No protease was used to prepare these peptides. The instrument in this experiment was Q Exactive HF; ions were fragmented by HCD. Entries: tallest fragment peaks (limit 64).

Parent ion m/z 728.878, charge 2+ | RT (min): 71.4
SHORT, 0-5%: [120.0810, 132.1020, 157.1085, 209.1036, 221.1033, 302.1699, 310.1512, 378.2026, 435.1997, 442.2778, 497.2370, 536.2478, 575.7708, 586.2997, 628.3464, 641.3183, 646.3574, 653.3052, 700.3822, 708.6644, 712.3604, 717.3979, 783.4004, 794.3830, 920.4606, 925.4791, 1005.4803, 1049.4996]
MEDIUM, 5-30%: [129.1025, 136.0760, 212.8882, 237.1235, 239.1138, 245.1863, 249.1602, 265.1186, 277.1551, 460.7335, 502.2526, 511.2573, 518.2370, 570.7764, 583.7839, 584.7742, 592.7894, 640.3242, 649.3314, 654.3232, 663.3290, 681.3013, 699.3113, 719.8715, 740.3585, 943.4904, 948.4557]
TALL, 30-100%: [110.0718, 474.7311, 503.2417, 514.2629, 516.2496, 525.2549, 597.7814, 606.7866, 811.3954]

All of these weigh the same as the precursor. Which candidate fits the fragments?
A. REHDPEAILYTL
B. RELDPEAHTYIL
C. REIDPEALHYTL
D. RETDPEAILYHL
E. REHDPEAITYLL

B, sequence RELDPEAHTYIL. b and y ions matched to peaks: 5 for A, 15 for B, 9 for C, 3 for D and 9 for E.

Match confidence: 99%
Fragment assignments: 525.2549 b9^2, 516.2496 b9-H2O^2, 514.2629 b4, 597.7814 b10-H2O^2, 474.7311 b8^2, 606.7866 b10^2, 110.0718 Imm-H, 811.3954 b7, 663.3290 b11^2, 740.3585 b6, 719.8715 prec-H2O^2, 265.1186 TY internal, 948.4557 b8, 245.1863 y2, 249.1602 YI-CO internal, 943.4904 y8, 237.1235 TY-CO internal, 136.0760 Imm-Y, 277.1551 YI internal, 239.1138 HT internal, 699.3113 PEAHTY internal, 654.3232 b11-H2O^2, 536.2478 PEAHT internal, 497.2370 b4-NH3, 435.1997 PEAH internal, 783.4004 a7, 646.3574 y5, 310.1512 AHT internal, 378.2026 TYI internal, 925.4791 y8-H2O, 1049.4996 b9, 712.3604 a6, 717.3979 y6, 628.3464 y5-H2O, 209.1036 AH internal, 132.1020 y1, 221.1033 HT-H2O internal, 920.4606 a8, 586.2997 y10^2